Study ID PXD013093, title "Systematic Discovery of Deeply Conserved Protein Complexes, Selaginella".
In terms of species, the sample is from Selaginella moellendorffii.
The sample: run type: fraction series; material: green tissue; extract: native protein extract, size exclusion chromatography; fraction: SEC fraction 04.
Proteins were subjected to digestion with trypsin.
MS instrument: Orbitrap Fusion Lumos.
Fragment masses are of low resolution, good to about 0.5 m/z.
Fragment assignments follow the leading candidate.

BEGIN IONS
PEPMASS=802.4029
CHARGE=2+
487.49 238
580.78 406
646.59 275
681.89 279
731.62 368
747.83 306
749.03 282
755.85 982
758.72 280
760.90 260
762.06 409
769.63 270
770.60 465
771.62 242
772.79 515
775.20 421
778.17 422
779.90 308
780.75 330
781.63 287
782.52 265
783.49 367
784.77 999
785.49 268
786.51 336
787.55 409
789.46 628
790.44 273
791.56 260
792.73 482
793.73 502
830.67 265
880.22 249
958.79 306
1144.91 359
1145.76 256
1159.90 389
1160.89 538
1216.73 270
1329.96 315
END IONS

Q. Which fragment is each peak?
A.
y5 487.49
b7 646.59
y15 2+ 731.62
y8 772.79
precursor-H2O 2+ 793.73
y10 958.79
y12 1144.91
y12 iso1 1145.76
b13 1216.73
b14 1329.96

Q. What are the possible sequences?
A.
#1 AAVAM(+15.99)GEEGDAVVIAGK 99%

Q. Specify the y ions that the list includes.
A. y5, y8, y10, y12 and y15.

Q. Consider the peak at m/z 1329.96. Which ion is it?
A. m/z 1329.96 is due to b14, that is, the first 14 residues (AAVAMGEEGDAVVI), charge 1+.

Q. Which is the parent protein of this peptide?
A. UDP-N-acetylmuramoyl-L-alanyl-D-glutamate--2,6-diaminopimelate ligase MurE homolog, chloroplastic (SELMODRAFT_148635, D8RNK3), residues 466 to 482; it is shared, with other genes numbering 1.

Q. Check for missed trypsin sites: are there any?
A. No missed sites.